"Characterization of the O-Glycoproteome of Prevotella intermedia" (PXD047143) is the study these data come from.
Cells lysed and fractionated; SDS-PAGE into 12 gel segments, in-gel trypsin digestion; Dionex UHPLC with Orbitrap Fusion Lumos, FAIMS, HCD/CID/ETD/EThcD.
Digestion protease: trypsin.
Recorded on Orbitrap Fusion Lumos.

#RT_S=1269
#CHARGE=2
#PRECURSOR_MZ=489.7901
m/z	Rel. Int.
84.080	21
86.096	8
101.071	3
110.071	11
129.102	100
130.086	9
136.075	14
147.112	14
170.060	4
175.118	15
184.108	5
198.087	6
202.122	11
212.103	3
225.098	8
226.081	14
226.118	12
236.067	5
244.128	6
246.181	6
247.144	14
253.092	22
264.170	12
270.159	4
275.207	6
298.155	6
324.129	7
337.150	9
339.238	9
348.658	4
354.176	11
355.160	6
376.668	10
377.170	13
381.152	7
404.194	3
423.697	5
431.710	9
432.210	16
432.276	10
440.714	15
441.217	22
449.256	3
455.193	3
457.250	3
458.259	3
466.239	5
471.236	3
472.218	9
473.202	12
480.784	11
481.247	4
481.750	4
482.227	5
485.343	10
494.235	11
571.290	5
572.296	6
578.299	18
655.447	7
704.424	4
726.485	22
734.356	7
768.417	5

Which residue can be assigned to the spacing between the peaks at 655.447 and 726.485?
A difference of 71.038 is observed; it matches alanine (A), residue mass 71.037.

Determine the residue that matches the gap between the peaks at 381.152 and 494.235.
The match is leucine or isoleucine (L/I): gap 113.083, residue mass 113.084.

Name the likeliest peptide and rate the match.
1) DHAGLPLKK | 99%

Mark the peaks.
84.080 is K-NH3 immonium, 86.096 is L/I immonium, 110.071 is H immonium, 129.102 is y1-H2O, 130.086 is y1-NH3, 147.112 is y1, 225.098 is a2, 253.092 is b2, 275.207 is y2, 324.129 is b3, 339.238 is int(PLK), 381.152 is b4, 432.276 is y8²⁺, 466.239 is a5, 480.784 is precursor-H2O²⁺, 485.343 is y4, 494.235 is b5, 655.447 is y6, 726.485 is y7

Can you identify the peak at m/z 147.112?
m/z 147.112 corresponds to y1, i.e. the last residue (K), charge 1+.

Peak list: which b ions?
b2, b3, b4 and b5.